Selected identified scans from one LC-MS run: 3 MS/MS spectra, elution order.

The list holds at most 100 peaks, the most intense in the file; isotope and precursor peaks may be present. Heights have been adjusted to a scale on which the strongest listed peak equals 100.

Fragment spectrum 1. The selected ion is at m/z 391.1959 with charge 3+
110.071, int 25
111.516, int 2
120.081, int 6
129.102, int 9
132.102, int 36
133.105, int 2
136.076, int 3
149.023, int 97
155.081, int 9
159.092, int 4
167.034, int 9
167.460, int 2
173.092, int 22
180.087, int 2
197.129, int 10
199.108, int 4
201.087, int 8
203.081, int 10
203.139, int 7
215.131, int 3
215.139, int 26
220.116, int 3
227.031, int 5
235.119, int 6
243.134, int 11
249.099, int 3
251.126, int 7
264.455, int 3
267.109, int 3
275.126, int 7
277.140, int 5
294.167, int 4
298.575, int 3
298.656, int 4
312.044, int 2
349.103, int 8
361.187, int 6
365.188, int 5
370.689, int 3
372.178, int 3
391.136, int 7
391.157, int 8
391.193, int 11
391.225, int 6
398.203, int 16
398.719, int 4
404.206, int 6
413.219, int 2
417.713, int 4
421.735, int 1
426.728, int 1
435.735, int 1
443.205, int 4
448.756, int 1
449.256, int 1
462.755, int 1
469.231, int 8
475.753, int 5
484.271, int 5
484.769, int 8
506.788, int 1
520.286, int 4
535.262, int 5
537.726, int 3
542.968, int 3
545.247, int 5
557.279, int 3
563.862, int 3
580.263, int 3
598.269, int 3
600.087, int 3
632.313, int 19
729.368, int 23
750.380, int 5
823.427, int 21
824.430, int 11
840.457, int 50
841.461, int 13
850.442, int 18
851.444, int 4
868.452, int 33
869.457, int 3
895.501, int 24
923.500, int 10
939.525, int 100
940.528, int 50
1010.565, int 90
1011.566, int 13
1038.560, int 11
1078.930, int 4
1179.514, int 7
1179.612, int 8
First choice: AEIEPPHHEL, probability 98%
Modified residues: none
Calculated mass: 1170.5669 Da
Residues whose order the peaks leave open: A1-E2, I3-E4, H8-E9
Identified fragments: 110.07 (Imm-H), 132.10 (y1), 133.11 (y1 13C), 173.09 (a2), 201.09 (b2), 243.13 (y2-H2O), 365.19 (y6++), 391.19 (precursor+++), 398.20 (y3), 535.26 (y4), 632.31 (y5), 729.37 (y6)

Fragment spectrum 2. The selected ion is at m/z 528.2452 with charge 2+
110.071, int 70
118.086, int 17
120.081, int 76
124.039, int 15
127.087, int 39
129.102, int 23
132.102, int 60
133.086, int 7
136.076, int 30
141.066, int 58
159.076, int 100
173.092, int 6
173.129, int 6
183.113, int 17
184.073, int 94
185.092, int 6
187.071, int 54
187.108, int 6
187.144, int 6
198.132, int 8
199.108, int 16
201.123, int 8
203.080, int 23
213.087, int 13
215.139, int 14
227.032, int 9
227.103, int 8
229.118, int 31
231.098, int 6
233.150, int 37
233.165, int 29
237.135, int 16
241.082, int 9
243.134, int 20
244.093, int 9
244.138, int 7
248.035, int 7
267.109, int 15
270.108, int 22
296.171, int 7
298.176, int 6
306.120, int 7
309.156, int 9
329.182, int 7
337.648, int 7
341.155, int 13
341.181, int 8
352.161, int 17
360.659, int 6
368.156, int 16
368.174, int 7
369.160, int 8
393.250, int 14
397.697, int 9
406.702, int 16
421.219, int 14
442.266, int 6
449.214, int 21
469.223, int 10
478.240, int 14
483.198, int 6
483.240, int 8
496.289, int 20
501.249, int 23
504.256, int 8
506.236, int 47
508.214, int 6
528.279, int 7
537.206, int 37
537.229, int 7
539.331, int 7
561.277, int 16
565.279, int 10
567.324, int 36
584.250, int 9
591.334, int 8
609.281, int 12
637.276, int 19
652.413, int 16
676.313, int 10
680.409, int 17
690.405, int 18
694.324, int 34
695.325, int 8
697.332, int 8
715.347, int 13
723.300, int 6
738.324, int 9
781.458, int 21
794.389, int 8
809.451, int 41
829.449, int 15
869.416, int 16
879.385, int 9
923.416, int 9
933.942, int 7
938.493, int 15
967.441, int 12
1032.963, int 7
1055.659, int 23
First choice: GEGPDVHMTL, probability 95%
Modified residues: none
Calculated mass: 1054.4753 Da
Residues whose order the peaks leave open: G1-E2, D5-V6, H7-M8
Identified fragments: 110.07 (Imm-H), 132.10 (y1), 159.08 (a2), 187.07 (b2), 215.14 (y2-H2O), 233.15 (y2), 244.09 (b3), 270.11 (GPD internal), 337.65 (b7-H2O++), 352.16 (DVH internal), 368.17 (VHM internal), 397.70 (y7-H2O++), 406.70 (y7++), 449.21 (PDVH internal), 469.22 (VHMT internal), 483.20 (DVHM internal), 483.24 (y4-H2O), 501.25 (y4), 537.23 (b6-H2O), 697.33 (y6-H2O), 715.35 (y6), 794.39 (y7-H2O), 869.42 (y8)
Likely co-fragmented peptide: RLPEAIEEV (2+), giving 118.09 (y1), 496.29 (b4), 567.32 (b5), 680.41 (b6), 809.45 (b7), 938.49 (b8)

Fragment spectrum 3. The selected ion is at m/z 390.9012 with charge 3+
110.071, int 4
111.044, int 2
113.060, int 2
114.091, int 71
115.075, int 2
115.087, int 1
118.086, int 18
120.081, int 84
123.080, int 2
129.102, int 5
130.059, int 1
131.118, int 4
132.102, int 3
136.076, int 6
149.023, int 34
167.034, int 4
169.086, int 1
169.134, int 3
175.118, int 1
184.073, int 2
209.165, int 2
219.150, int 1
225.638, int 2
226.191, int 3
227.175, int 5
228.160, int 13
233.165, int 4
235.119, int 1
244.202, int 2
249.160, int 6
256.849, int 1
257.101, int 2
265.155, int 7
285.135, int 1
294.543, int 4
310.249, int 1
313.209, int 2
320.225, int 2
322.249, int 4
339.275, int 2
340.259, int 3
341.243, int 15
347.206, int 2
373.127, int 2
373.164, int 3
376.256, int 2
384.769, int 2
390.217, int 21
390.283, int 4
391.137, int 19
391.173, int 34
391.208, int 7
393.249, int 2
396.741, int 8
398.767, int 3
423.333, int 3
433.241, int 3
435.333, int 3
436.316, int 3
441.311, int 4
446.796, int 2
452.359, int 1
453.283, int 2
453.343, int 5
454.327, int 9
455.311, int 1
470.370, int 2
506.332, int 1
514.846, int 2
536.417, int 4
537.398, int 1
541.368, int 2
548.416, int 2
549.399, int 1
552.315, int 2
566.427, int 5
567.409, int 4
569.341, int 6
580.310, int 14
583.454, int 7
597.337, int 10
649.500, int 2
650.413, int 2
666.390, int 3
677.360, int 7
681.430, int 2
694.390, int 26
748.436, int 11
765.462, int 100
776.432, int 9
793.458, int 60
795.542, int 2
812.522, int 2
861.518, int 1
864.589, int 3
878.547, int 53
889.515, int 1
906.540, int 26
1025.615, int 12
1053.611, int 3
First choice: RRHFPVLFV, probability 98%
Modified residues: none
Calculated mass: 1169.6822 Da
Residues whose order the peaks leave open: none
Identified fragments: 110.07 (Imm-H), 118.09 (y1), 120.08 (Imm-F), 225.64 (b3++), 265.16 (y2), 313.21 (b2), 433.24 (b3-NH3), 569.34 (a4), 580.31 (b4-NH3), 597.34 (b4), 666.39 (a5), 677.36 (b5-NH3), 694.39 (b5), 765.46 (a6), 776.43 (b6-NH3), 793.46 (b6), 878.55 (a7), 889.52 (b7-NH3), 906.54 (b7), 1025.62 (a8), 1053.61 (b8)

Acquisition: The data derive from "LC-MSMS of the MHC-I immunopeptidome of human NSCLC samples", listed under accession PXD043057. Sample source (organism): Homo sapiens. Sample details: material: lung tumor tissue; clinical group: non-small cell lung carcinoma; extract: MHC class I immunoprecipitation (W6/32), eluted peptides. These peptides were analyzed without prior protease digestion. Measured on orbitrap.